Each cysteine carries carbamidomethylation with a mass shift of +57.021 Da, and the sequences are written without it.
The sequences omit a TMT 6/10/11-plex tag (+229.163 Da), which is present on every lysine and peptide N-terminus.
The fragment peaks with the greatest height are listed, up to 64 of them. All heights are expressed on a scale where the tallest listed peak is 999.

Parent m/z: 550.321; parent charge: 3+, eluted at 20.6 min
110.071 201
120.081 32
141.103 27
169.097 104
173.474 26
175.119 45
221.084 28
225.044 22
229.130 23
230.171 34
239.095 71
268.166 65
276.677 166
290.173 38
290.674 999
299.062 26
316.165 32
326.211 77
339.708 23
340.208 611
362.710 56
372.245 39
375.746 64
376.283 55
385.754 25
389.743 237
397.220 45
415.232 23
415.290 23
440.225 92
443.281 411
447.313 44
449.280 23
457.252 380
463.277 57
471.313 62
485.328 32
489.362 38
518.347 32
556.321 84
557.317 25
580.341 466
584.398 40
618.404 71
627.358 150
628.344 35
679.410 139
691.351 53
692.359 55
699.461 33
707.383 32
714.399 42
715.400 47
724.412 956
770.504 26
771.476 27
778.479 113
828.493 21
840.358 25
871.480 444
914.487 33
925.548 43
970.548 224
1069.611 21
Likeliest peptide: AAAHVVFPAVPAGGR
P(correct): 99%
Chemical formula: C73[13C]4H122N21[15N]O18; Calculated mass: 1647.9412 Da; Explained intensity: 81%; Bond coverage: 10 of 14; Protein match: SAP domain-containing protein (CHLRE_15g635650v5, A0A0M5MUP5); Protein positions: 823-837; Taxon: Chlamydomonas reinhardtii; Observed mass: 1647.941 Da
Ion assignments: [(110.071, "imm H"), (120.081, "imm F"), (141.103, "int. PA-CO"), (169.097, "int. PA"), (175.119, "y1"), (229.130, "y5(2+)"), (230.171, "whole tag"), (268.166, "int. PAV"), (290.674, "b4(2+)"), (316.165, "int. FPA"), (340.208, "b5(2+)"), (362.710, "y8(2+)"), (372.245, "b2"), (389.743, "b6(2+)"), (415.232, "int. VFPA"), (415.290, "a3"), (440.225, "y5-NH3"), (443.281, "b3"), (457.252, "y5"), (463.277, "b7(2+)"), (556.321, "y6"), (580.341, "b4"), (627.358, "y7"), (679.410, "b5"), (707.383, "y8-NH3"), (724.412, "y8"), (778.479, "b6"), (871.480, "y9"), (925.548, "b7"), (970.548, "y10"), (1069.611, "y11")]

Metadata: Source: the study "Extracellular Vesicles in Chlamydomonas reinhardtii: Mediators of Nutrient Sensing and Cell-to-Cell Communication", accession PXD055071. The biological source of the sample is Chlamydomonas reinhardtii. Recorded for this sample: material: extracellular vesicles from culture medium. Enzyme: trypsin. Instrument: Orbitrap Fusion, HCD.